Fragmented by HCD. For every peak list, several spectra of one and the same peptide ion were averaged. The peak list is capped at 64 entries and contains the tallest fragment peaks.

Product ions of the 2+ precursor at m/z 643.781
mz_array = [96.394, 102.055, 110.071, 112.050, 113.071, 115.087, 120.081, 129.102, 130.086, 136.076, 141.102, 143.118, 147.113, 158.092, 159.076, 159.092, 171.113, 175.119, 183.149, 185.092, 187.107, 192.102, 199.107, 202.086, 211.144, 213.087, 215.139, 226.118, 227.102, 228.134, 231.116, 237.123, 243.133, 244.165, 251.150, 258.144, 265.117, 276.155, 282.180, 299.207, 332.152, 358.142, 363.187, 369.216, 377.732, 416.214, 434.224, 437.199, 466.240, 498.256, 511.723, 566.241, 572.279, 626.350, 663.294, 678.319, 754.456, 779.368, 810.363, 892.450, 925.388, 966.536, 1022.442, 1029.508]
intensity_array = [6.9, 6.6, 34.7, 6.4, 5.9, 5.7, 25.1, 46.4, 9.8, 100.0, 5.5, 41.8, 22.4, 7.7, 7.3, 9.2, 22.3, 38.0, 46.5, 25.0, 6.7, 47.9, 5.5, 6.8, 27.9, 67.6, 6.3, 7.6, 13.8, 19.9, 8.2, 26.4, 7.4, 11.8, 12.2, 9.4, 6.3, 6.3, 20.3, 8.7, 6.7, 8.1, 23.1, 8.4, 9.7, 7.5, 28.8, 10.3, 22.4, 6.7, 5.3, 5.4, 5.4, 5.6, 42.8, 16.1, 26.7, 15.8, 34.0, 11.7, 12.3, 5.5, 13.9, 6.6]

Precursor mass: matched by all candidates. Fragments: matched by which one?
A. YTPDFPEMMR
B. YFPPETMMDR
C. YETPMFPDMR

Select A (YTPDFPEMMR). Matched b and y fragment ions: 10 for A, 1 for B and 1 for C.

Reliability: confident
Fragment ions:
102.055: imm. E
120.081: imm. F
136.076: imm. Y
158.092: y1-NH3
175.119: y1
237.123: a2
265.117: b2
332.152: y5 2+
358.142: int. PEM
437.199: y3
511.723: y8 2+
566.241: y4
663.294: y5
810.363: y6
925.388: y7
1022.442: y8